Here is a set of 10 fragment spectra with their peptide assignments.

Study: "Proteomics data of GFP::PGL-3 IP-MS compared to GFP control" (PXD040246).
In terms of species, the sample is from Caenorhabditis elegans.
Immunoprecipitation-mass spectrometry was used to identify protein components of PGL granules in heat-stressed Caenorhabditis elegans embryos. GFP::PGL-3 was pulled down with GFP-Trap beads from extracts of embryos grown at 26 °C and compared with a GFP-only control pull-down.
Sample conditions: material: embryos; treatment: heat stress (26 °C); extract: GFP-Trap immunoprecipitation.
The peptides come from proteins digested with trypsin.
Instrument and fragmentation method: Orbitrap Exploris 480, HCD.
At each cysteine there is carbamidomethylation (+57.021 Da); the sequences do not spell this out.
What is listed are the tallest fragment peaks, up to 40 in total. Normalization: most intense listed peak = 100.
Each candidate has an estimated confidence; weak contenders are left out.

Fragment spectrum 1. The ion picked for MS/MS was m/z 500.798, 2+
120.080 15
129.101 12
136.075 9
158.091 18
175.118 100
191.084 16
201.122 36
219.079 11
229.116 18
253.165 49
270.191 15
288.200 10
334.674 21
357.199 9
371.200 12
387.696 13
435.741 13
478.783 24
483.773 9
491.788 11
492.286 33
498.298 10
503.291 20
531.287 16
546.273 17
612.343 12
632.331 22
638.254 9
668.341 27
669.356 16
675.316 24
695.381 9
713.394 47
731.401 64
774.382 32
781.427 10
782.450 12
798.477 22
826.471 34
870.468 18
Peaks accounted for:
  175.118 y1 +R
  288.200 y2 +L
  503.291 y4 +NT
  632.331 y5 +E
  731.401 y6 +V
  270.191 b2 +LR
  498.298 b4 +VE
  612.343 b5 +N
  713.394 b6 +T
  357.199 b6++
  826.471 b7 +L
  158.091 y1-NH3
  870.468 y7-NH3
  435.741 y7-NH3++
  253.165 b2-NH3
  695.381 b6-H2O
  798.477 a7
  491.788 prec-H2O++
  492.286 prec-NH3++
  201.122 internal-VE-CO
  229.116 internal-VE
Possible peptides:
#1 LRVENTLR (secure)
Formula: C42H77N15O13
Calculated monoisotopic mass: 999.5825 Da
Bond coverage: 6 of 7
Residues the ladder does not order: L1-R2

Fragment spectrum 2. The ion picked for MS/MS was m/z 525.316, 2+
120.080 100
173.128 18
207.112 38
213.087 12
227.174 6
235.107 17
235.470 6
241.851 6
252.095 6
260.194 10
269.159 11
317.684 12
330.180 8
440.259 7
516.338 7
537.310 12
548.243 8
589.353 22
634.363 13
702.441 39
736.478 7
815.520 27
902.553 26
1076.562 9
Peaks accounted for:
  260.194 y2 +LK
  589.353 y5 +ETV
  702.441 y6 +L
  815.520 y7 +I
  902.553 y8 +S
  235.107 b2 +FS
  330.180 b3-H2O
  207.112 a2
  227.174 internal-IL
  120.080 Imm-F
Possible peptides:
#1 FSILETVLK (secure)
Formula: C50H84N10O14
Calculated monoisotopic mass: 1048.6168 Da
Bond coverage: 5 of 8
Residues the ladder does not order: E5-V7, L8-K9

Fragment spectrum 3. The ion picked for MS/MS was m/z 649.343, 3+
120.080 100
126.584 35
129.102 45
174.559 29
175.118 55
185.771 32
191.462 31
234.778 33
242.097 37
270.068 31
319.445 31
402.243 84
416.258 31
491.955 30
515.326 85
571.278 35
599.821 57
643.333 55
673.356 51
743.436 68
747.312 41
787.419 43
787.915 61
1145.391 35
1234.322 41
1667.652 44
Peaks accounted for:
  175.118 y1 +R
  416.258 y3 +IQ
  515.326 y4 +V
  743.436 y6 +EV
  599.821 y10++
  673.356 y11++ +F
  242.097 b2-H2O
  643.333 prec-H2O+++
  120.080 Imm-F
Possible peptides:
#1 QMIIDFPDDKEVVIQR (probable)
Formula: C86H140N22O27S
Calculated monoisotopic mass: 1944.9979 Da
Bond coverage: 6 of 15
Residues the ladder does not order: Q1-D5, P7-K10, E11-V12, I14-Q15

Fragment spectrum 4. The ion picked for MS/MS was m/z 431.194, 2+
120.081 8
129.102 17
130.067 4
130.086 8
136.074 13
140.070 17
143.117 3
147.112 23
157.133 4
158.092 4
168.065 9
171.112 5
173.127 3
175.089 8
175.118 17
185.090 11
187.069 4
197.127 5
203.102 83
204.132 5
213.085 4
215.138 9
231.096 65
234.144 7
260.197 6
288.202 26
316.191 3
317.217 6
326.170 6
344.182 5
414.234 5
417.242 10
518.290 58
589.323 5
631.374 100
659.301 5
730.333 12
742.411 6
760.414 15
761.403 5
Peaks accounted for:
  147.112 y1 +K
  234.144 y2 +S
  659.301 y5 +DFY
  730.333 y6 +A
  129.102 y1-H2O
  130.086 y1-NH3
  175.089 a2
  120.081 Imm-F
  136.074 Imm-Y
Possible peptides:
#1 MADFYSK (probable)
Formula: C39H56N8O12S
Calculated monoisotopic mass: 860.3738 Da
Bond coverage: 4 of 6
Residues the ladder does not order: D3-Y5

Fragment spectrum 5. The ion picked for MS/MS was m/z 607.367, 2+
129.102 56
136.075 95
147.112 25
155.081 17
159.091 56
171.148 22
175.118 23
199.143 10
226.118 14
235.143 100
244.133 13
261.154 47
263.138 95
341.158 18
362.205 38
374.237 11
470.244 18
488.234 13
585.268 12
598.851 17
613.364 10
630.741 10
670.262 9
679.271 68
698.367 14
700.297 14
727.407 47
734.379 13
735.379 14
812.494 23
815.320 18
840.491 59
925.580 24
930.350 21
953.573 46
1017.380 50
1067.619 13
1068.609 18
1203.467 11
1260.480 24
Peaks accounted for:
  147.112 y1 +K
  261.154 y2 +N
  374.237 y3 +I
  613.364 b5
  727.407 b6 +N
  840.491 b7 +I
  953.573 b8 +I
  1067.619 b9 +N
  129.102 y1-H2O
  812.494 a7
  925.580 a8
  598.851 prec-NH3++
Possible peptides:
#1 RLTLENIINK (secure)
Formula: C53H96N16O16
Calculated monoisotopic mass: 1212.7190 Da
Bond coverage: 5 of 9
Residues the ladder does not order: R1-E5

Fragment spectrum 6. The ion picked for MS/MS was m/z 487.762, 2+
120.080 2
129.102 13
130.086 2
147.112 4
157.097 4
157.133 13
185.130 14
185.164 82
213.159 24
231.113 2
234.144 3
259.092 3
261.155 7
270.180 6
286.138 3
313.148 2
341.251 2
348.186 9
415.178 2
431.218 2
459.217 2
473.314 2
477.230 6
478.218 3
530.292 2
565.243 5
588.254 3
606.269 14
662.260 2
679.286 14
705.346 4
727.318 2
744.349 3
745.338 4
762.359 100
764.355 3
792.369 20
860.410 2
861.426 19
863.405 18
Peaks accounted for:
  147.112 y1 +K
  261.155 y2 +N
  348.186 y3 +S
  477.230 y4 +E
  606.269 y5 +E
  762.359 y7 +GV
  861.426 y8 +V
  431.218 y8++
  213.159 b2 +IV
  270.180 b3 +G
  129.102 y1-H2O
  130.086 y1-NH3
  459.217 y4-H2O
  588.254 y5-H2O
  744.349 y7-H2O
  745.338 y7-NH3
  185.164 a2
  157.097 internal-VG
  259.092 internal-EE
  286.138 internal-GVE
  415.178 internal-GVEE
Possible peptides:
#1 IVGVEESNK (secure)
Formula: C41H71N11O16
Calculated monoisotopic mass: 973.5080 Da
Bond coverage: 8 of 8
Residues the ladder does not order: none

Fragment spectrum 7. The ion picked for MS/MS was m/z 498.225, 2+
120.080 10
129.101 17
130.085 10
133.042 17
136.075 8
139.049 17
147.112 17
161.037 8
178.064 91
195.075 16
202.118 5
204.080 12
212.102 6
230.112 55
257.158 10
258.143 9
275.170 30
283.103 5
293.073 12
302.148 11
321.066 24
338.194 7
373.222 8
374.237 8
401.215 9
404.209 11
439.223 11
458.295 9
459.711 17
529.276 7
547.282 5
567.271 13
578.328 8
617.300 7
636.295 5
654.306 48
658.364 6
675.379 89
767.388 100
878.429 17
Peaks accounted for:
  147.112 y1 +K
  275.170 y2 +Q
  374.237 y3 +V
  578.328 y5 +GF
  675.379 y6 +P
  338.194 y6++
  321.066 b2 +CC
  129.101 y1-H2O
  130.085 y1-NH3
  257.158 y2-H2O
  258.143 y2-NH3
  133.042 a1
  293.073 a2
  302.148 internal-PGF
  401.215 internal-PGFV
  529.276 internal-PGFVQ
  120.080 Imm-F
Possible peptides:
#1 CCPGFVQK (secure)
Formula: C42H66N12O12S2
Calculated monoisotopic mass: 994.4365 Da
Bond coverage: 5 of 7
Residues the ladder does not order: G4-F5

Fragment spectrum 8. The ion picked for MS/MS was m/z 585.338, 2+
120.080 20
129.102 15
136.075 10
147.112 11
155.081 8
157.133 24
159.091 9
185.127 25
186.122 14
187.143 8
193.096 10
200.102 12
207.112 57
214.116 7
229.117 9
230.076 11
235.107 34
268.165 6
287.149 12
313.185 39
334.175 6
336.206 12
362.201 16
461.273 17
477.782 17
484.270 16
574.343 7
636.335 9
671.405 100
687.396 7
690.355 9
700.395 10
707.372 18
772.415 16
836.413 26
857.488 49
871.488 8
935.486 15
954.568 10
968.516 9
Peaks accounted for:
  147.112 y1 +K
  362.201 y3 +NT
  461.273 y4 +V
  671.405 y6 +PI
  336.206 y6++
  857.488 y7 +W
  185.127 b2 +LA
  313.185 b3 +Q
  129.102 y1-H2O
  968.516 y8-NH3
  484.270 y8-H2O++
  157.133 a2
  186.122 internal-VN-CO
  200.102 internal-AQ
  214.116 internal-VN
  159.091 Imm-W
Possible peptides:
#1 LAQWPIVNTK (secure)
Formula: C55H88N14O14
Calculated monoisotopic mass: 1168.6604 Da
Bond coverage: 6 of 9
Residues the ladder does not order: L1-A2, P5-I6, N8-T9

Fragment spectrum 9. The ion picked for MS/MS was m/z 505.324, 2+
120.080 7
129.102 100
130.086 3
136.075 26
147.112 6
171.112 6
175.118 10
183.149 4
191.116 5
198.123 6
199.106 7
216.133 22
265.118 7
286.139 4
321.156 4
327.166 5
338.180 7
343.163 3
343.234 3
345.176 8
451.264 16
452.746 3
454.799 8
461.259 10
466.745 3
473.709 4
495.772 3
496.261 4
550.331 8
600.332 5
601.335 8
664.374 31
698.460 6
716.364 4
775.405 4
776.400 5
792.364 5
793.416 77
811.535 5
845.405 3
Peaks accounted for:
  147.112 y1 +K
  343.234 y3 +PV
  698.460 y6 +VQK
  811.535 y7 +I
  454.799 y8++ +P
  199.106 b2 +TP
  129.102 y1-H2O
  130.086 y1-NH3
  171.112 a2
Possible peptides:
#1 TPIVQKPVK (probable)
Formula: C47H84N12O12
Calculated monoisotopic mass: 1008.6332 Da
Bond coverage: 5 of 8
Residues the ladder does not order: V4-K6, P7-V8

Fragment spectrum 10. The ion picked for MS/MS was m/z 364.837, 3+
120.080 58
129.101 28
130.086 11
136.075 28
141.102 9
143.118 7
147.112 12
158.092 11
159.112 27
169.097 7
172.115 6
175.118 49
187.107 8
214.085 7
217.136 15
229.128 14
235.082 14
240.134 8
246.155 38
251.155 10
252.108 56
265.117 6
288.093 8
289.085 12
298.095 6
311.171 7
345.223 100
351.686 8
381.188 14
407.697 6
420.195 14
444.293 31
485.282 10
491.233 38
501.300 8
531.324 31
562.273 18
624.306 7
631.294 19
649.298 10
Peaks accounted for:
  147.112 y1 +K
  159.112 y3++ +VA
  501.300 y5 +PS
  251.155 y5++
  129.101 y1-H2O
  130.086 y1-NH3
  311.171 y6-NH3++
  120.080 Imm-F
Possible peptides:
#1 FM(ox)CHPSVAK (probable)
Formula: C47H73N13O13S2
Calculated monoisotopic mass: 1091.4892 Da
Bond coverage: 3 of 8
Residues the ladder does not order: F1-H4, P5-S6, V7-A8